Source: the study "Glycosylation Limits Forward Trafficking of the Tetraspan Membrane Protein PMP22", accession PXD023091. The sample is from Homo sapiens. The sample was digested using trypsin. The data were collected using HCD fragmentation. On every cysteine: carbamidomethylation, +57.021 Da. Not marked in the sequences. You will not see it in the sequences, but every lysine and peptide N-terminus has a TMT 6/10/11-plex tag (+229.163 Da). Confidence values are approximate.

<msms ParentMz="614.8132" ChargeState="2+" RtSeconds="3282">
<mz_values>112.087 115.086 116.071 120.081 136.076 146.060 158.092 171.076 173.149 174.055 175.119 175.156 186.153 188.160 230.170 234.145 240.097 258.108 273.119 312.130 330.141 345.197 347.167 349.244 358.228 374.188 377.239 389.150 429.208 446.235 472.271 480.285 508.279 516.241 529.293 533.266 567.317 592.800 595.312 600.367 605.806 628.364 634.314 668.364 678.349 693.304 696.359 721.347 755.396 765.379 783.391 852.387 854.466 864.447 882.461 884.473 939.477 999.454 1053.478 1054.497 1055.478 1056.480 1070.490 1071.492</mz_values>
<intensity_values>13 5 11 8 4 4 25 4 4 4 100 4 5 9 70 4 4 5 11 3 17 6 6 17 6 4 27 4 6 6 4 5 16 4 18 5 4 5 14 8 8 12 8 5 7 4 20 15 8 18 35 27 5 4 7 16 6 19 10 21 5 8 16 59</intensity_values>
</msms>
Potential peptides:
  FMSTSVGDR [very strong, 99%]
Modified residues: only the fixed ones; Formula: C49[13C]4H86N13[15N]O17S; Precursor error: -0.2 ppm; Intensity explained: 64%; Bond coverage: 8 of 8; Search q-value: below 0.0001; Residues whose order the peaks leave open: none
Peak identities: [(112.09, "imm(R-NH3)"), (120.08, "imm(F)"), (158.09, "y1-NH3"), (175.12, "y1"), (230.17, "tag ion"), (273.12, "y2-NH3"), (330.14, "y3-NH3"), (347.17, "y3"), (349.24, "a1"), (377.24, "b1"), (429.21, "y4-NH3"), (446.24, "y4"), (480.29, "a2"), (508.28, "b2"), (516.24, "y5-NH3"), (533.27, "y5"), (567.32, "a3"), (595.31, "b3"), (605.81, "prec-H2O(2+)"), (634.31, "y6"), (668.36, "a4"), (678.35, "b4-H2O"), (696.36, "b4"), (721.35, "y7"), (755.40, "a5"), (765.38, "b5-H2O"), (783.39, "b5"), (852.39, "y8"), (854.47, "a6"), (864.45, "b6-H2O"), (882.46, "b6"), (939.48, "b7")]